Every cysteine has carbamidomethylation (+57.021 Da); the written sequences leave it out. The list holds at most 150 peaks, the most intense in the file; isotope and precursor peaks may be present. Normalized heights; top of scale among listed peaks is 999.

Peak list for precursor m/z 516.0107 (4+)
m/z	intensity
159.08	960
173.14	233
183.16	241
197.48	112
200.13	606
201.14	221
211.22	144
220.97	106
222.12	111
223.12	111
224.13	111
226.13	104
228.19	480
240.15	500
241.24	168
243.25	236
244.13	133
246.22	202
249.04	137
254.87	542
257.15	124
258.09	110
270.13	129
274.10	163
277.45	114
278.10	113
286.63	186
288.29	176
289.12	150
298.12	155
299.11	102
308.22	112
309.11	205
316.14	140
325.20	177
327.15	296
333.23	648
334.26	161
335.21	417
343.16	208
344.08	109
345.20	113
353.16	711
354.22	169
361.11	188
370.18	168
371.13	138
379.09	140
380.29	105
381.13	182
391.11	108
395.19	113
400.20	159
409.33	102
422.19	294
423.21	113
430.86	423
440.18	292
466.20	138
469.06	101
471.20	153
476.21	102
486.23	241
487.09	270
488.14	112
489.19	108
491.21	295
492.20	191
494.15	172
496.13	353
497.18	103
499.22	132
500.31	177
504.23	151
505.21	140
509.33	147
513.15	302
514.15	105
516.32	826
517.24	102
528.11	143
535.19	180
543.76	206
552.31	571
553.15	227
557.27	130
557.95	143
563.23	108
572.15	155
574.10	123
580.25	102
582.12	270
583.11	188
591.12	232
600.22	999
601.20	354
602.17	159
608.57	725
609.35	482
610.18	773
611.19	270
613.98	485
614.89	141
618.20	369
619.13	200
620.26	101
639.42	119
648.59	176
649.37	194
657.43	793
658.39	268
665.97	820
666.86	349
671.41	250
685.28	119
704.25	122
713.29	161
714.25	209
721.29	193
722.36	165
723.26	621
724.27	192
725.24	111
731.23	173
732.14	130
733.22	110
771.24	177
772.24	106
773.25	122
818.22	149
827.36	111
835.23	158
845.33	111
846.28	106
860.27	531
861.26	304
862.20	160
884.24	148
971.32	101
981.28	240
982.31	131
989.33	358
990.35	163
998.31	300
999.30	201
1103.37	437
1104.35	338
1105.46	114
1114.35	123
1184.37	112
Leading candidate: EKICSLNLNEHINYWK
Estimated probability: 99%
PTMs: only the fixed ones
Chemical formula: C92H141N25O27S
Monoisotopic mass: 2060.0149 Da
Bonds covered: 10 of 15
Residues the ladder does not order: E1-S5, W15-K16
Annotated peaks: [(333.23, "y2"), (496.13, "y3"), (610.18, "y4"), (723.26, "y5"), (860.27, "y6"), (430.86, "y6++"), (989.33, "y7"), (1103.37, "y8"), (552.31, "y8++"), (608.57, "y9++"), (665.97, "y10++"), (618.20, "b5"), (731.23, "b6"), (845.33, "b7"), (971.32, "y7-H2O"), (353.16, "b3-H2O"), (513.15, "b4-H2O"), (343.16, "a3"), (713.29, "b6-H2O or y11-H2O++"), (159.08, "imm(W)"), (354.22, "b3-H2O isotope"), (497.18, "y3 isotope"), (611.19, "y4 isotope"), (619.13, "b5 isotope"), (724.27, "y5 isotope"), (861.26, "y6 isotope"), (990.35, "y7 isotope"), (1104.35, "y8 isotope")]

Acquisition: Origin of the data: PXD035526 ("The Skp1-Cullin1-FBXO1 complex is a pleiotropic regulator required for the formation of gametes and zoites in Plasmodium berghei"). The specimen is from Plasmodium berghei anka. Conditions of this sample: strain: ANKA; extract: anti-HA co-immunoprecipitation. Fragment tolerance: 0.5 m/z.